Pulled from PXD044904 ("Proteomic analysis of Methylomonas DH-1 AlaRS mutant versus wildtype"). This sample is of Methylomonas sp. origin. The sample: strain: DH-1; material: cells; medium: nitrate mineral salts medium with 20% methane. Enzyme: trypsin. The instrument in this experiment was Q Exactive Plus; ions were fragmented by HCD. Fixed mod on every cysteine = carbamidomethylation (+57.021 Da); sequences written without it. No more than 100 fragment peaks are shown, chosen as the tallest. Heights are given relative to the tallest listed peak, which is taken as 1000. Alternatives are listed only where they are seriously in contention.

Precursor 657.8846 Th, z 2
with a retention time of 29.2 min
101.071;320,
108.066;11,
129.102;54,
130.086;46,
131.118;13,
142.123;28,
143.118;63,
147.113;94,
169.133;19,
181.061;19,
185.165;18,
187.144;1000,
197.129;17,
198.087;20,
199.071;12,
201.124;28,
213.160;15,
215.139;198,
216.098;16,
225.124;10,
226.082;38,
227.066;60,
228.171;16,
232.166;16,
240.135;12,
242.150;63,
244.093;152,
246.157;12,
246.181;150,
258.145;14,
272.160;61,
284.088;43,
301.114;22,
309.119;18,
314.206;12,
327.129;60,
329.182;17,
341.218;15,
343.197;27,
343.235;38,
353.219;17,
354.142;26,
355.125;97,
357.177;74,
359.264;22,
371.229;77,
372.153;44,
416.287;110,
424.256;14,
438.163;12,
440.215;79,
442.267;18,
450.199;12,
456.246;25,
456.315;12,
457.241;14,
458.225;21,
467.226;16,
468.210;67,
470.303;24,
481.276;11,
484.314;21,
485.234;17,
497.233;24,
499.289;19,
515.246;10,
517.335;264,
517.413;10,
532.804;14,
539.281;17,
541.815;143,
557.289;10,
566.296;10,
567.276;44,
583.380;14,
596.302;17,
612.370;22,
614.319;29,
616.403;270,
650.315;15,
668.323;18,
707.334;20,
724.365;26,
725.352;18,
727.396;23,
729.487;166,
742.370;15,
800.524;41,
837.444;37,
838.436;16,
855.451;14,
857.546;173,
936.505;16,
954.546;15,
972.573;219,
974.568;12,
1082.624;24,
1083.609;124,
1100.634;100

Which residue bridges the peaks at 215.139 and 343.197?
A difference of 128.058 is observed; it matches glutamine (Q), residue mass 128.059.

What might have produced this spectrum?
TLQDGAIVTGIVK - 99%

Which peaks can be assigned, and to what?
147.113: y1; 246.181: y2; 359.264: y3; 416.287: y4; 517.335: y5; 616.403: y6; 729.487: y7; 800.524: y8; 857.546: y9; 972.573: y10; 1100.634: y11; 215.139: b2; 343.197: b3; 458.225: b4; 515.246: b5; 129.102: y1-H2O; 130.086: y1-NH3; 228.171: y2-H2O; 1082.624: y11-H2O; 1083.609: y11-NH3; 541.815: y11-H2O++; 197.129: b2-H2O; 440.215: b4-H2O; 497.233: b5-H2O; 187.144: a2; 185.165: internal IV-CO; 201.124: internal VT; 213.160: internal IV; 216.098: internal QD-CO; 240.135: internal VTG-H2O; 242.150: internal LQ; 244.093: internal QD; 258.145: internal VTG; 272.160: internal TGI; 301.114: internal QDG; 314.206: internal IVT; 341.218: internal GAIV; 357.177: internal LQD; 371.229: internal IVTG; 372.153: internal QDGA; 101.071: Imm-Q

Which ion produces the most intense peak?
m/z 187.144 is labelled a2, which refers to the first 2 residues (TL), charge 1+, minus CO.